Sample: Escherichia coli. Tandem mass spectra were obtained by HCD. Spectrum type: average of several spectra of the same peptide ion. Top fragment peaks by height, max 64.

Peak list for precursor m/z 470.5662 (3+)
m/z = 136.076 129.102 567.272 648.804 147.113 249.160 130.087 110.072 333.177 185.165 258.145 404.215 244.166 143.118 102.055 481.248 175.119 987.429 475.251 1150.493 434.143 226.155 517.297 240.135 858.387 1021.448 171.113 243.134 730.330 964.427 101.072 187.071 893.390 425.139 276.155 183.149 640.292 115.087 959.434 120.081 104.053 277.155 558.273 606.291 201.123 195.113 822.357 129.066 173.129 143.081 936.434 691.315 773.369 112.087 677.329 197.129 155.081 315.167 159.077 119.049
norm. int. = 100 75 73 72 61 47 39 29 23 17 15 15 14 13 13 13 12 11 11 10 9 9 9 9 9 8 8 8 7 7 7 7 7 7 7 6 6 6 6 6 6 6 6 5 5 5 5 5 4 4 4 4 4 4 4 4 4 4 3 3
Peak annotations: imm Q at 101.072; imm E at 102.055; imm M at 104.053; imm R-NH3 at 112.087; AA-CO internal at 115.087; AG internal at 129.066; y1-H2O at 129.102; y1-NH3 at 130.087; imm Y at 136.076; AA internal at 143.081; y1 at 147.113; GE-CO internal at 159.077; GE internal at 187.071; a2 at 249.160; y2-H2O at 258.145; y2 at 276.155; b2 at 277.155; y3-H2O at 315.167; y3 at 333.177; y4 at 404.215; y5 at 475.251; y9++ at 481.248; y11-H2O++ at 558.273; y11++ at 567.272; y6 at 606.291; y12-NH3++ at 640.292; y12++ at 648.804; y7 at 677.329
Best candidate: IYGDRQAMAAGEK
Estimated confidence: 99%
Other contenders: none in contention
Chemical formula: C59H96N18O20S; Monoisotopic mass: 1408.6769 Da; Backbone bonds with an ion: 10 of 12; Protein's organism: Escherichia coli; Residues whose order the peaks leave open: G3-D4, R5-Q6